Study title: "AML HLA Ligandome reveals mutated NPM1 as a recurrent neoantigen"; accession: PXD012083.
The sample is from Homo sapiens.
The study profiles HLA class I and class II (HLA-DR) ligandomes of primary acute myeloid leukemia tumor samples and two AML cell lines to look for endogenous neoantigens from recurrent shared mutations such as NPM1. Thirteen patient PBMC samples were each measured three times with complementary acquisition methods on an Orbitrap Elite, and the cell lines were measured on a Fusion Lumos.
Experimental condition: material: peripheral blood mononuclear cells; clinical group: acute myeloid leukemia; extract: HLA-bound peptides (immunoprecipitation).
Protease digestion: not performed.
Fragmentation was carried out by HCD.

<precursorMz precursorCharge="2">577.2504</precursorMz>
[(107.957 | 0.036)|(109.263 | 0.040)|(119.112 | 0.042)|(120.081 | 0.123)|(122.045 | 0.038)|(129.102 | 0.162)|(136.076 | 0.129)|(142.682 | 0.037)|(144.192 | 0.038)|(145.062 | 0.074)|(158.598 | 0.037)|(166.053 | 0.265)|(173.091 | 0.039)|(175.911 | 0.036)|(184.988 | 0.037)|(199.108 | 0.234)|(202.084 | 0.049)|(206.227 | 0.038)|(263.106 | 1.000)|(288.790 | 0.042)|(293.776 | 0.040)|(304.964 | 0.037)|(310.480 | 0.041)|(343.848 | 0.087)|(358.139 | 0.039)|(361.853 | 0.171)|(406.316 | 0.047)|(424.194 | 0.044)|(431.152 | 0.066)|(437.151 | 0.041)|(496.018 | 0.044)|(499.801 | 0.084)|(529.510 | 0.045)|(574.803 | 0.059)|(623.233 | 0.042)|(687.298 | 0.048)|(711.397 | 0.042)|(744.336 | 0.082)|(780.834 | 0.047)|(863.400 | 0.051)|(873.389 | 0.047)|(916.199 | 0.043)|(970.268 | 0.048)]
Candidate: SGGNDKQGFPM(+15.99)
Match probability: 99%
Chemical formula: C47H72N14O18S
Theoretical neutral mass: 1152.4870 Da
Precursor error: -0.6 ppm
Share of listed intensity explained: 52%
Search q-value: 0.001
Protein match: Small ribosomal subunit protein eS6 (RPS6, P62753)
Residues whose order the peaks leave open: S1-G2, N4-D5, K6-Q7
Interpreted peaks: y1 166.05, y2 263.11, b2 145.06, b3 202.08, b5 431.15, b7 687.30, b8 744.34, y2-CH4SO 199.11, b9-H2O 873.39, imm(F) 120.08